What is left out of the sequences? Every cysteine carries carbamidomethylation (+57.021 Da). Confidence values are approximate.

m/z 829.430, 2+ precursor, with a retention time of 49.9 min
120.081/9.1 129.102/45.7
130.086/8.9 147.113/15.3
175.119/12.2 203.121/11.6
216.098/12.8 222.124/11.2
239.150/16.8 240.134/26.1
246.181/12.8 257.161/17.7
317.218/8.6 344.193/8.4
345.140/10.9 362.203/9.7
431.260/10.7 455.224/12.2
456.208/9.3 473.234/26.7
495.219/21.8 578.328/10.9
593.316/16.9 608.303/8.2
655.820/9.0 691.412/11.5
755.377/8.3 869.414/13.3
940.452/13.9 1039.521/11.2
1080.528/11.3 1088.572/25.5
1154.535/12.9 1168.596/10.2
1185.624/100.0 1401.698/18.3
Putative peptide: KQSEPPANDLFNAVK (confidence 0.99)
Elemental formula: C73H116N20O24 | Cleavages seen: 10 of 14 | Protein: Cohesin subunit SA-3 (STAG3, Q9UJ98) | Position in protein: 91-105 | Neutral mass: 1656.845 Da | Order not shown by the fragments: K1-Q2, P6-D9
Peak annotations:
imm. F	120.081
y1-H2O	129.102
y1-NH3	130.086
y1	147.113
QS internal	216.098
b2-H2O	239.150
b2-NH3	240.134
y2	246.181
b2	257.161
y3	317.218
b3	344.193
QSE internal	345.140
y4	431.260
b4-H2O	455.224
b4-NH3	456.208
b4	473.234
PPAND internal	495.219
y5	578.328
y11 2+	593.316
PPANDL internal	608.303
y6	691.412
b10	1080.528
y10	1088.572
y11-NH3	1168.596
y11	1185.624
y13	1401.698

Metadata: Species: Homo sapiens. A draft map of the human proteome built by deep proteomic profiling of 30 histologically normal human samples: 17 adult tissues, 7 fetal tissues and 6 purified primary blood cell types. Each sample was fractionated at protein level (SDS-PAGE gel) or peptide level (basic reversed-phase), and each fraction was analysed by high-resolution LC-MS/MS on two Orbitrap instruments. Sample conditions: clinical group: histologically normal; time: adult; material: testis; extract: basic reversed-phase peptide fractionation; method: basic reversed-phase fractionation, LTQ Orbitrap Elite; fraction: 08. Proteins were cut into peptides with trypsin. Acquired with HCD fragmentation.